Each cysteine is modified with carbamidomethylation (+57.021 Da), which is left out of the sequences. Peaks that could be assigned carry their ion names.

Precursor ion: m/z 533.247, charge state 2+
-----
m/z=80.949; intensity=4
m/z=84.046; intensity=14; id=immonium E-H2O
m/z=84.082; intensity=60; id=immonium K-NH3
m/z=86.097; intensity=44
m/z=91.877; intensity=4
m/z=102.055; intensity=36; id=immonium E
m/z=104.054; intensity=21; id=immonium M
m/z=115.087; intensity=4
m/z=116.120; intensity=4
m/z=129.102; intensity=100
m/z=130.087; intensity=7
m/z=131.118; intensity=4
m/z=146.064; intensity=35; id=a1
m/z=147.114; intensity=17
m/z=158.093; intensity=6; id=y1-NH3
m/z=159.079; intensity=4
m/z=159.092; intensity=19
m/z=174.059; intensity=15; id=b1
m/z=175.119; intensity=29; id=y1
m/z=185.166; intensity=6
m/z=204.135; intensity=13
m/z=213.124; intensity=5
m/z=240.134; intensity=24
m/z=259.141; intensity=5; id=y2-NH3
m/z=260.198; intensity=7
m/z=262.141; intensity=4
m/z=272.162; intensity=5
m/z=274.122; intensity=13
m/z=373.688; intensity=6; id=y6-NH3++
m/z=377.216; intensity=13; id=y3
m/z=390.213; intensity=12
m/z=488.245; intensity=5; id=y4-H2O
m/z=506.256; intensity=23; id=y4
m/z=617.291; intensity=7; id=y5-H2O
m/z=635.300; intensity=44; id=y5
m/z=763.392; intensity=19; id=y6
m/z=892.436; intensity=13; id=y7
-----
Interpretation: [+42.0106]-MEKEETTR, probability 0.99
Modifications: acetylation on the N-terminus
Elemental formula: C42H72N12O18S
Calculated mass: 1064.4808 Da
Explained intensity: 54%
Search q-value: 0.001
From protein: Neuroblast differentiation-associated protein AHNAK (AHNAK, Q09666)
Position in protein: 1-8
Protein's organism: Homo sapiens
Neutral mass: 1064.479 Da
Residues whose order the peaks leave open: none

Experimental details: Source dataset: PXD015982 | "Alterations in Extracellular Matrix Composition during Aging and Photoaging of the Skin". The origin of the sample is Homo sapiens. Sample conditions: material: skin, inner arm (sun-protected); extract: cellular fraction (NaCl/CHAPS). Proteolytic enzyme: trypsin. Spectra from LTQ Orbitrap Velos.